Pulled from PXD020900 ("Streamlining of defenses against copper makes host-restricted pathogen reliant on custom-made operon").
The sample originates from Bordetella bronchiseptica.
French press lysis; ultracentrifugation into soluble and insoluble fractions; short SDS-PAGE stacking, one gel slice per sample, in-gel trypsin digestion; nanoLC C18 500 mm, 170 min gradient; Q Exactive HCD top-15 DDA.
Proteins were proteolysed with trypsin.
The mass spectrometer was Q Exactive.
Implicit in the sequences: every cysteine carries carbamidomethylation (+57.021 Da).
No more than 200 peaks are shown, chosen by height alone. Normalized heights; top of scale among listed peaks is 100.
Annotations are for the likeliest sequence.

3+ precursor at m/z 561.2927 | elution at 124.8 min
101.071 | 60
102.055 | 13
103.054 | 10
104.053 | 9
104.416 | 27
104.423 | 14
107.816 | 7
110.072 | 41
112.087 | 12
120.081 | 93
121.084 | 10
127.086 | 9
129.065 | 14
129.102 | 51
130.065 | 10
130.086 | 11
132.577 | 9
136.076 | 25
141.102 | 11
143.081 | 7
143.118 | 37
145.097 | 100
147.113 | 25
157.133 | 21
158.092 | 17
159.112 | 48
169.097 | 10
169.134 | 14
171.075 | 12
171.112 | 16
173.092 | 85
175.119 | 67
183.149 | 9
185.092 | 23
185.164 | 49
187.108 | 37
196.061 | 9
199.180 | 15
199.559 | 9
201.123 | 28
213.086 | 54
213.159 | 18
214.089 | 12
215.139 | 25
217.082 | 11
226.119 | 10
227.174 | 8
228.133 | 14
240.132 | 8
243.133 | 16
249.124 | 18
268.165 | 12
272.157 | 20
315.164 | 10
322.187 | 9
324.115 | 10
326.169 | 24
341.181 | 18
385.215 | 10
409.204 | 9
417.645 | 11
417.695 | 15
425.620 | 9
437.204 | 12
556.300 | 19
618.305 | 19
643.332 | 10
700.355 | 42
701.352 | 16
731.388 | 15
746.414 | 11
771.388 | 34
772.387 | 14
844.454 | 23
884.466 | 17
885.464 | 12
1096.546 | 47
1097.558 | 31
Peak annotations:
175.119,y1
322.187,y2
556.300,y4
643.332,y5
700.355,y6
771.388,y7
884.466,y8
1096.546,y10
173.092,b2
272.157,b3
158.092,y1-17
341.181,b4-18
145.097,a2
315.164,SVQ internal
326.169,PDL internal
101.071,Imm-Q
110.072,Imm-H
112.087,Imm-R-17
120.081,Imm-F
121.084,Imm-F 13C
772.387,y7 13C
885.464,y8 13C
1097.558,y10 13C
Likeliest peptide: TAVSVQPDLAGSPHFR
Assignment confidence: confident
Alternatives: none in contention
PTMs: none
Explained intensity: 45%
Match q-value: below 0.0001
Taxon: Bordetella bronchiseptica
Order not shown by the fragments: T1-A2, S4-Q6, P7-D8, P13-H14